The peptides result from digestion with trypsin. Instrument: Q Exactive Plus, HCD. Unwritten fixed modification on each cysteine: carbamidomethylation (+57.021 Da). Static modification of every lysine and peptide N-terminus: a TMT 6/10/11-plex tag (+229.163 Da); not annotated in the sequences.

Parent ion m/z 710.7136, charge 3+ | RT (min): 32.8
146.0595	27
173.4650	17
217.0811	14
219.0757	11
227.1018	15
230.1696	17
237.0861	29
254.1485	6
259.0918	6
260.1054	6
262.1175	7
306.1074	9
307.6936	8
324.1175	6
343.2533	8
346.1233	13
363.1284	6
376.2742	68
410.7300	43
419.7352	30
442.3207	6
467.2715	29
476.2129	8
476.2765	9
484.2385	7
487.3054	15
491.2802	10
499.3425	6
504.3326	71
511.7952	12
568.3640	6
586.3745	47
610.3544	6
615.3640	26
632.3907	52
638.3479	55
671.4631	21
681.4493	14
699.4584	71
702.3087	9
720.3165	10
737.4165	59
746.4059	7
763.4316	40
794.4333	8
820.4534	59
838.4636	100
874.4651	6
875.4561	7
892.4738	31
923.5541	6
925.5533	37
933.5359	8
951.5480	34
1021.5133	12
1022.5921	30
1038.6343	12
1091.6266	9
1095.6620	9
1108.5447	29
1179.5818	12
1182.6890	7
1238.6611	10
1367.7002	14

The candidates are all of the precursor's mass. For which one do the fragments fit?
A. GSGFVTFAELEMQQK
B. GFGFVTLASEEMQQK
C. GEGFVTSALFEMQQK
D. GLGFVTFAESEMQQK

Option B.

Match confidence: secure, 99%
Assigned peaks:
y1	376.2742
y2	504.3326
y3	632.3907
y4	763.4316
y5	892.4738
y6	1021.5133
y7	1108.5447
y8	1179.5818
b3	491.2802
b4	638.3479
b5	737.4165
b6	838.4636
b7	951.5480
b8	1022.5921
b10	1238.6611
b11	1367.7002
y2-NH3	487.3054
y3-NH3	615.3640
y4-NH3	746.4059
y5-H2O	874.4651
b6-H2O	820.4534
b7-H2O	933.5359
a4	610.3544
a7	923.5541
int. SE	217.0811
int. EE	259.0918
int. MQ	260.1054
int. SEE	346.1233
tag ion	230.1696